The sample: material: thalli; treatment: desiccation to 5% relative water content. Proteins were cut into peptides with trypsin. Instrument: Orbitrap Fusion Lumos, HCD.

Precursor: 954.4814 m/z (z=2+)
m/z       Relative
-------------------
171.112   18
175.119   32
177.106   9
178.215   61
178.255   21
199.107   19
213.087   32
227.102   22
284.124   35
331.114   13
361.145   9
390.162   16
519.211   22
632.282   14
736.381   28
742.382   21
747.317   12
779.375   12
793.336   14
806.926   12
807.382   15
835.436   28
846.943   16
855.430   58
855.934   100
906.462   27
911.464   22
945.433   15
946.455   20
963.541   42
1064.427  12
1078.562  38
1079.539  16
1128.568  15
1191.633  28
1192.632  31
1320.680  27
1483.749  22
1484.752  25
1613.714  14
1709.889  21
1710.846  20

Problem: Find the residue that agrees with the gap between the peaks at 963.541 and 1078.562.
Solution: The peaks are 115.021 apart, matching aspartate (D) with residue mass 115.027.

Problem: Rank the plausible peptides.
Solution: PTPEYELDKVNNGLYR (99%)

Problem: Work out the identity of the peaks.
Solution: 171.11 is a2; 175.12 is y1; 199.11 is b2; 519.21 is PEYE internal; 736.38 is y6; 742.38 is y12^2; 747.32 is PEYELD internal; 835.44 is y7; 855.43 is y14^2; 855.93 is y14^2 13C; 945.43 is b8; 963.54 is y8; 1078.56 is y9; 1191.63 is y10; 1192.63 is y10 13C; 1320.68 is y11; 1483.75 is y12; 1484.75 is y12 13C

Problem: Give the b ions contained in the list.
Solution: b2 and b8.

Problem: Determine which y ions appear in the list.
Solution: y1, y6, y7, y8, y9, y10, y11, y12 and y14.

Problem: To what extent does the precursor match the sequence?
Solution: The m/z should be 954.4785 in theory, so the error is +3.0 ppm.